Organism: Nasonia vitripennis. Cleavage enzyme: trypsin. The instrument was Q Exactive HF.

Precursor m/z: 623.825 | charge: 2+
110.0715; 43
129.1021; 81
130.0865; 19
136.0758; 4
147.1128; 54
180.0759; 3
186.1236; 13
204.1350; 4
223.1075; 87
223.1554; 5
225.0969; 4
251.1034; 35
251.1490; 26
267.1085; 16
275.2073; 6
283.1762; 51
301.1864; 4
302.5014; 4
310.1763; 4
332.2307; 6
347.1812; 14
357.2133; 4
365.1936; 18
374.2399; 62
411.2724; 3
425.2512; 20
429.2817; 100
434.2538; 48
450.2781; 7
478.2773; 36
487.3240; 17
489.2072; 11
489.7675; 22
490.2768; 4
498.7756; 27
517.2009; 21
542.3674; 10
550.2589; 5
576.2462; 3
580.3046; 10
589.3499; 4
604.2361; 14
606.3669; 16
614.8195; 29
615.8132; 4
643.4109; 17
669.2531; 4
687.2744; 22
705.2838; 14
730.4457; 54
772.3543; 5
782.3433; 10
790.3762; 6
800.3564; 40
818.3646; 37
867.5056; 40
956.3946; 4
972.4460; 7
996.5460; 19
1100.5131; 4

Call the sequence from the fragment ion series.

In neutral form, the 2+ precursor at m/z 623.825 has a mass of 1245.635 Da.

The y-ion series, read from the C-terminus, with a start of 19.018 (water plus a proton):
y1 147.1128: +128.0950 = K
y2 275.2073: +128.0945 = K
y3 332.2307: +57.0234 = G
y4 429.2817: +97.0510 = P
y5 542.3674: +113.0857 = L/I
y6 643.4109: +101.0435 = T
y7 730.4457: +87.0348 = S
y8 867.5056: +137.0599 = H
y9 996.5460: +129.0404 = E
Intact peptide (MH+) less the final y ion: 250.10 = a gap consistent with S + Y

b series, read from the N-terminus, starting from a proton (1.007):
b2 251.1034: +250.0961 = a gap consistent with S + Y
b4 517.2009: +266.0975 = a gap consistent with E + H
b5 604.2361: +87.0352 = S
b6 705.2838: +101.0477 = T
b7 818.3646: +113.0808 = L/I
b9 972.4460: +154.0814 = a gap consistent with G + P
What remains between the final b ion and the whole peptide (MH+, less water)? 256.19 = a mass that would fit K + K

Reading, N- to C-terminus: [250.0961]EHSTLPGKK (unresolved stretches are given as masses). Each L may be isoleucine.

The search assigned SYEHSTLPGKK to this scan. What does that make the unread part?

The gap of 250.0961 is SY, calculated 250.095.
Calculated mass 1245.635 Da; observed 1245.635 Da.

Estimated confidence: 99%
Fragment ions:
110.0715	imm. H
129.1021	y1-H2O
130.0865	y1-NH3
136.0758	imm. Y
147.1128	y1
186.1236	internal-GK
223.1075	a2
225.0969	internal-HS
251.1034	b2
267.1085	internal-EH
275.2073	y2
283.1762	internal-PGK
332.2307	y3
357.2133	y7-NH3++
411.2724	y4-H2O
425.2512	y8-H2O++
429.2817	y4
434.2538	y8++
489.2072	a4
489.7675	y9-H2O++
498.7756	y9++
517.2009	b4
542.3674	y5
580.3046	y10++
604.2361	b5
614.8195	parent-H2O++
643.4109	y6
687.2744	b6-H2O
705.2838	b6
730.4457	y7
790.3762	a7
800.3564	b7-H2O
818.3646	b7
867.5056	y8
972.4460	b9
996.5460	y9